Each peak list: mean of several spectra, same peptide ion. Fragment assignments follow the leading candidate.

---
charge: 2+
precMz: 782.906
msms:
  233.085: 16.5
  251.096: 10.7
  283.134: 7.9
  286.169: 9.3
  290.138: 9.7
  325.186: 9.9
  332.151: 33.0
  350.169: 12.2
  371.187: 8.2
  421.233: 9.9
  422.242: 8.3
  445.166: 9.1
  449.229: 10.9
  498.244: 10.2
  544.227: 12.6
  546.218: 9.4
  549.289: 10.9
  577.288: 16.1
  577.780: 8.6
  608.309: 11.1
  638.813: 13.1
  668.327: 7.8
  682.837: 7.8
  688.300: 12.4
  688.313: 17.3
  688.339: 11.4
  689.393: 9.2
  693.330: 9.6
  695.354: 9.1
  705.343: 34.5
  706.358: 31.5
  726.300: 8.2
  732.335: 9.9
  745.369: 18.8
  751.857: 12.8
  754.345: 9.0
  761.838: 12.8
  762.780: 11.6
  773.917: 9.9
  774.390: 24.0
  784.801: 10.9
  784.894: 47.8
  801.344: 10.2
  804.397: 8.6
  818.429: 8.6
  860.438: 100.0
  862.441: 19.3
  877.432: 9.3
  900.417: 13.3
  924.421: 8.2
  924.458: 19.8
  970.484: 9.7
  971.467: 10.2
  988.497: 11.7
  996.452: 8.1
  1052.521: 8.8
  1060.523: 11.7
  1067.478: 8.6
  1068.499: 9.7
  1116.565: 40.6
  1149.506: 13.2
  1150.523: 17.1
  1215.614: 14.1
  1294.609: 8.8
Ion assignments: y8 860.438, y9 988.497, y11 1116.565, y12 1215.614, y12++ 608.309, b2 251.096, b3 350.169, b4 449.229, b6 577.288, b7 705.343, b11 1149.506, y7-H2O 745.369, y9-H2O 970.484, y9-NH3 971.467, b2-H2O 233.085, b3-H2O 332.151, b7-NH3 688.313, a4 421.233, a6 549.289, precursor-NH3++ 774.390, int SVV 286.169, int PSME 445.166, int PSMEV 544.227, b7 isotope 706.358, b11 isotope 1150.523
Best match: YSVVGAQPSMEVVAK
Probability: 90%
Lower-ranked matches: -
Modified residues: none
Chemical formula: C69H113N17O22S
Calculated monoisotopic mass: 1563.7967 Da
Intensity explained: 54%
Order not fixed by the main ion series: Y1-S2, G5-A6, P8-E11, V12-K15

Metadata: Sample origin: Zea mays. Note that fragmentation was by CID.